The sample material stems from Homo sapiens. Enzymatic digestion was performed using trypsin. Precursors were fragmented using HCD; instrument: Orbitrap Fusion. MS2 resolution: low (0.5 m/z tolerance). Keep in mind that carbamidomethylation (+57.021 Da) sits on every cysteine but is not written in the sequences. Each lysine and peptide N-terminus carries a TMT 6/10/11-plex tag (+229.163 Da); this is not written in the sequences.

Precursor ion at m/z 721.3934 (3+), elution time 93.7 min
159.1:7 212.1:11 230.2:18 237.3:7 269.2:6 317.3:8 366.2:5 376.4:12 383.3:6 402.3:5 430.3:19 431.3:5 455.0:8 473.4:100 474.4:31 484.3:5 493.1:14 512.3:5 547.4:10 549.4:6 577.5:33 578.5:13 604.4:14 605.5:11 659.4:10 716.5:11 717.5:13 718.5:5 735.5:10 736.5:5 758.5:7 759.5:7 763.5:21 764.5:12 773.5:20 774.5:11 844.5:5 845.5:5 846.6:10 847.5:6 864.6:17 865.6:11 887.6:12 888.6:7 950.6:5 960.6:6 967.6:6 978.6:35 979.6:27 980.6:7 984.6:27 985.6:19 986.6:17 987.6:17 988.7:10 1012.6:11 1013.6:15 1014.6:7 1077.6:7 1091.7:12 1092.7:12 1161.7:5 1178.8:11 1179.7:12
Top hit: SIFWTNLSPNGGGEPK
Posterior probability: 0.99
PTMs: only the fixed ones; Chemical formula: C93[13C]8H154N22[15N]2O28; Monoisotopic mass: 2161.1573 Da; Precursor mass error: +0.5 ppm; Explained intensity: 68%; Bonds covered: 14 of 15; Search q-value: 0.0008; Source protein: Superoxide dismutase [Mn], mitochondrial (SOD2, P04179); Precursor neutral mass: 2161.158 Da; Order not fixed by the main ion series: G13-E14
Assignments: 473.4 [y(2)], 978.6 [b(6)], 577.5 [b(3)], 474.4 [y(2) M+1], 979.6 [b(6) M+1], 984.6 [y(8)], 763.5 [b(4)], 773.5 [y(6)], 430.3 [b(2)], 985.6 [y(8) M+1], 864.6 [b(5)], 493.1 [y(8)^2], 578.5 [b(3) M+1], 1091.7 [b(7)], 764.5 [b(4) M+1], 887.6 [y(7)], 376.4 [y(1)], 1178.8 [b(8)], 716.5 [y(5)], 865.6 [b(5) M+1], 774.5 [y(6) M+1], 846.6 [b(5)-18], 735.5 [a(4)], 659.4 [y(4)], 317.3 [b(1)], 237.3 [y(2)^2], 888.6 [y(7) M+1], 847.5 [b(5)-18 M+1], 967.6 [y(8)-17], 960.6 [b(6)-18], 549.4 [a(3)], 1161.7 [b(8)-17], 845.5 [b(14)^2], 402.3 [a(2)], 950.6 [a(6)], 431.3 [b(2) M+1]